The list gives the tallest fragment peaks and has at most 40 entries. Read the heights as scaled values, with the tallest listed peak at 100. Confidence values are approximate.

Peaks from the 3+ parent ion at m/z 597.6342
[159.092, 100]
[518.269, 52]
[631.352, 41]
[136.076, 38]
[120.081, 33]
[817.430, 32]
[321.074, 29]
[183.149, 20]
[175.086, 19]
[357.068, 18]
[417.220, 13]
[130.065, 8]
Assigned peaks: 417.220: y3 | 518.269: y4 | 631.352: y5 | 817.430: y6 | 120.081: immonium F | 159.092: immonium W
Possible identities:
* FWEEATPLWITNQR, 90%
Formula: C84H119N21O23; Precursor error: +1.1 ppm; Matched intensity: 67%; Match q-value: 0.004; From protein: Ectonucleotide pyrophosphatase/phosphodiesterase family member 5 (Enpp5, P84039); Species: Rattus norvegicus; Neutral mass: 1789.881 Da; Residues the ladder does not order: F1-L8, N12-R14

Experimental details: Species sampled: Rattus norvegicus. Experimental condition: method: nanoLC-MS/MS, data-dependent acquisition, label-free. Enzymatic digestion was performed using trypsin.